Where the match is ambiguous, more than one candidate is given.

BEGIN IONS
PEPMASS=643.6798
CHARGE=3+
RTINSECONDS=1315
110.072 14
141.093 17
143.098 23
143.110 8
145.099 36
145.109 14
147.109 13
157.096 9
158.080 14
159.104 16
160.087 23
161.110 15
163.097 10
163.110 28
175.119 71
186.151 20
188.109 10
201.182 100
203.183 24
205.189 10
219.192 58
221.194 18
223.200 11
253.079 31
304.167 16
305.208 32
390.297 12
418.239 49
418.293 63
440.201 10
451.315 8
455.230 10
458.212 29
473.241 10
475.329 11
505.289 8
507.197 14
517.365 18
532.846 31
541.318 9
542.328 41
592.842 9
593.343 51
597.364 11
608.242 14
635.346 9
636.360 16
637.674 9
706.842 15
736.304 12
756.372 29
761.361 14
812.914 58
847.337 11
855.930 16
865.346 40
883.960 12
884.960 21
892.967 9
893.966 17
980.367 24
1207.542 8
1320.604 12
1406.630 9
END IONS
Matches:
  [+304.2054]-IVK[+304.2054]DEQTGC[+57.0215]DR, probability 0.99
Precursor mass error: -3.7 ppm
Neutral mass: 1928.018 Da
Stretches of unproven order: G8-D10
Identified fragments: [(175.12, "y1"), (507.20, "y4"), (608.24, "y5"), (736.30, "y6"), (865.35, "y7"), (980.37, "y8"), (706.84, "y9(2+)"), (756.37, "y10(2+)"), (418.29, "b1"), (517.37, "b2"), (475.33, "b3(2+)"), (532.85, "b4(2+)"), (597.36, "b5(2+)"), (847.34, "y7-H2O"), (390.30, "a1"), (637.67, "prec-H2O(3+)")]

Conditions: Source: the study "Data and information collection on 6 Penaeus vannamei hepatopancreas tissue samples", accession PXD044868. The sample originates from Penaeus vannamei. Sample details: material: hepatopancreas; treatment: white spot syndrome virus infection; time: 12 h post infection. Protein cleavage by trypsin. Instrument used: Q Exactive HF.